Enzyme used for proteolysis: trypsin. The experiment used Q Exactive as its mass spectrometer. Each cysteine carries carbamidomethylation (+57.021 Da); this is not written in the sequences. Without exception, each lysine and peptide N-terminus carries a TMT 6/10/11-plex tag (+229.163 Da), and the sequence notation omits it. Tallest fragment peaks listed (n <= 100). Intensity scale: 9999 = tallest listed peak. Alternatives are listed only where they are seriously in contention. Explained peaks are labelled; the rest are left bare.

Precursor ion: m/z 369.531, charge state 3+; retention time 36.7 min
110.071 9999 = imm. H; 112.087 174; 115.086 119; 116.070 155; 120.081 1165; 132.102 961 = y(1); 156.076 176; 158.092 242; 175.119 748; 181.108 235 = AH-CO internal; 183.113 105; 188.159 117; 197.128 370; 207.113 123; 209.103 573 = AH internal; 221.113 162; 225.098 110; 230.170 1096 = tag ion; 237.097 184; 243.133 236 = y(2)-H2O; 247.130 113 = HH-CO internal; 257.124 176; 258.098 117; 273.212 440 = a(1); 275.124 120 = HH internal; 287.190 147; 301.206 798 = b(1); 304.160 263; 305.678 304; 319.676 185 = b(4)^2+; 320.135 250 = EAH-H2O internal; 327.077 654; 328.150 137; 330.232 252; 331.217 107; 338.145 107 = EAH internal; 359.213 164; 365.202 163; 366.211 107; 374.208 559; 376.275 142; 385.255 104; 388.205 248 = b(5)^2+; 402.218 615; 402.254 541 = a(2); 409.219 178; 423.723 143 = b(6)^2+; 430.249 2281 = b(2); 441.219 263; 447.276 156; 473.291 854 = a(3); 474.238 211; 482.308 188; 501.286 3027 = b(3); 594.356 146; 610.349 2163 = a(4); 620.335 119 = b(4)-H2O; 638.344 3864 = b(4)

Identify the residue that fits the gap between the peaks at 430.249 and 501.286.
Subtraction gives 71.037, which matches the residue mass of alanine (A) (71.037).

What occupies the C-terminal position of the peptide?
Leucine or isoleucine, written L/I.

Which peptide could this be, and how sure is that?
AEAHHAEL
Certainty: high, 99%

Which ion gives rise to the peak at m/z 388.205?
That's b(5)^2+ at m/z 388.205, in other words the first 5 residues (AEAHH), charge 2+.